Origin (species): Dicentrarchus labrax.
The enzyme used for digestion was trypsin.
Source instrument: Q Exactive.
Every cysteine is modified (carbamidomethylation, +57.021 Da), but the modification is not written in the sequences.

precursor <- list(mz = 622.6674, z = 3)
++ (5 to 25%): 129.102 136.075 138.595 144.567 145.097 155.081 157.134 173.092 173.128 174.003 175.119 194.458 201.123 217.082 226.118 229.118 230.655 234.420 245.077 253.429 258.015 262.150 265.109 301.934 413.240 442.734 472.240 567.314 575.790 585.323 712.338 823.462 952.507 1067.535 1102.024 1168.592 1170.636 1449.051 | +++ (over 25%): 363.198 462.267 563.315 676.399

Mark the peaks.
y_1 +R	175.119
y_2 +S	262.150
y_3 +T	363.198
y_4 +V	462.267
y_5 +T	563.315
y_6 +L	676.399
y_7 +F	823.462
y_8 +E	952.507
y_9 +D	1067.535
y_10 +T	1168.592
b_2 +AT	173.092
b_5 +ALD	472.240
b_6 +L	585.323
y_10-H2O++	575.790
b_2-H2O	155.081
b_3-H2O	226.118
b_6-H2O	567.314
a_2	145.097
int(TV-CO)	173.128
int(TV)	201.123
int(TD)	217.082
int(LD)	229.118
int(DE)	245.077
int(ALDL)	413.240

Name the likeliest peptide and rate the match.
ATALDLLTDEFLTVTSR (99%)

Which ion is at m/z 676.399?
It is y_6 at m/z 676.399: the last 6 residues (LTVTSR), charge 1+.

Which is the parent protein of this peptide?
mitogen-activated protein kinase kinase kinase (map3k5, A0A8C4DGR5), residues 930 to 946.